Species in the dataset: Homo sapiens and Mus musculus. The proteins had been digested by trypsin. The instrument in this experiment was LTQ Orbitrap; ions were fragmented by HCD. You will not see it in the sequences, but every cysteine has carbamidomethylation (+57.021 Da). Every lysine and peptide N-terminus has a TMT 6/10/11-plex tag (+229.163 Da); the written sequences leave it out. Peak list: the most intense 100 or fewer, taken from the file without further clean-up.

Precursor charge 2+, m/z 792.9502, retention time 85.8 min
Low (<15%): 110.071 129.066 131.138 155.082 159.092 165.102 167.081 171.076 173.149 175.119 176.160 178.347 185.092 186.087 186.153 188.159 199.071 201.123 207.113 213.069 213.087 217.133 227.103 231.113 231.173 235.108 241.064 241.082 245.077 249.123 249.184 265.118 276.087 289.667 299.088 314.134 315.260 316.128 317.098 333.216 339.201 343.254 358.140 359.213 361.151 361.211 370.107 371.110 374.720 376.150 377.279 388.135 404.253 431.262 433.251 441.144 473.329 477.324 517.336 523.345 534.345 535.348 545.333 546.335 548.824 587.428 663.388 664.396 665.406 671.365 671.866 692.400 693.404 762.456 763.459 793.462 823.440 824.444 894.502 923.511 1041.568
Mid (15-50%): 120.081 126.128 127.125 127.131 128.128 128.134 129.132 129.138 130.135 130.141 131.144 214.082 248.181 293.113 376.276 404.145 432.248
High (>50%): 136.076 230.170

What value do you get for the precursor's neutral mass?
Taking the proton mass 1.00728 off the m/z and then multiplying by 2 gives 1583.886 Da.

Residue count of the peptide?
Number of residues: 10.

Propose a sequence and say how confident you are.
MALFMVEGTK [near certain, 99%]

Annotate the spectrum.
immonium F = 120.081; tag reporter = 126.128; tag reporter = 127.125; tag reporter = 127.131; tag reporter = 128.128; tag reporter = 128.134; tag reporter = 129.132; tag reporter = 129.138; tag reporter = 130.135; tag reporter = 130.141; tag reporter = 131.138; tag reporter = 131.144; tag ion = 230.170; tag ion isotope = 231.173; a1 = 333.216; b1 = 361.211; y1 = 376.276; y1 isotope = 377.279; a2 = 404.253; b2 = 432.248; b2 isotope = 433.251; y2 = 477.324; a3 = 517.336; y3 = 534.345; y3 isotope = 535.348; b3 = 545.333; b3 isotope = 546.335; y4 = 663.388; y4 isotope = 664.396; b4 = 692.400; b4 isotope = 693.404; y5 = 762.456; y5 isotope = 763.459; b5 = 823.440

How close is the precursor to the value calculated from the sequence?
theoretical_mz=792.9483; error=+2.4 ppm.

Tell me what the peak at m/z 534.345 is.
The identity of the m/z 534.345 peak is y3: the last 3 residues (GTK), charge 1+.

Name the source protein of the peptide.
CBP80/20-dependent translation initiation factor (CTIF, O43310, Homo sapiens), residues 438 to 447 (not unique: other genes encoding it, 1).